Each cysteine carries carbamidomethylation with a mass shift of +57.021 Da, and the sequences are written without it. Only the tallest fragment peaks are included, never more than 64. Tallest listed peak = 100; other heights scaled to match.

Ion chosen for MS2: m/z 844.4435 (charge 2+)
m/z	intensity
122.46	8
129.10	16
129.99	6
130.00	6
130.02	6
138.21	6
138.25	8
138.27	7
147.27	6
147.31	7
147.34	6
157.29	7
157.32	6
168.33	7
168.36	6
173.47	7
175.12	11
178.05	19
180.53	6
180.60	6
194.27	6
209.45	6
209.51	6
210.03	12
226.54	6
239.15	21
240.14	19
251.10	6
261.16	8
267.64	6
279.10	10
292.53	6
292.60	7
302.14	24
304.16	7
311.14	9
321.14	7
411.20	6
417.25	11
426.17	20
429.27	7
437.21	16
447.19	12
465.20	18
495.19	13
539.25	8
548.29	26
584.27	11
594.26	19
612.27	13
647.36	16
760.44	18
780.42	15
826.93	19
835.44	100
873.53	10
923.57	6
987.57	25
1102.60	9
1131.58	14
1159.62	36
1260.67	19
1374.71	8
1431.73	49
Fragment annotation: [(175.12, "y1"), (304.16, "y2"), (417.25, "y3"), (548.29, "y4"), (647.36, "y5"), (760.44, "y6"), (873.53, "y7"), (987.57, "y8"), (1102.60, "y9"), (1159.62, "y10"), (1260.67, "y11"), (1374.71, "y12"), (1431.73, "y13"), (780.42, "y14++"), (239.15, "b2-H2O"), (240.14, "b2-NH3"), (411.20, "b4-NH3"), (835.44, "parent-H2O++")]
Sequence: QKGNTGDNLLVMLER
Match confidence: confident
Mods: none
Elemental formula: C70H122N22O24S
Calculated monoisotopic mass: 1686.8723 Da
Matched intensity: 48%
Bond coverage: 14 of 14
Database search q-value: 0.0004

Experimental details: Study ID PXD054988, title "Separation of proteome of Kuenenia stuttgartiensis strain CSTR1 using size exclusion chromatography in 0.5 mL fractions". The origin of the sample is Candidatus Kuenenia stuttgartensis. Recorded for this sample: run type: fraction series; strain: CSTR1; material: cell extract; extract: size exclusion fraction F4 (0.5 mL); fraction: F4. The peptides come from proteins digested with trypsin. Tandem mass spectra were obtained on Orbitrap Fusion by means of HCD fragmentation.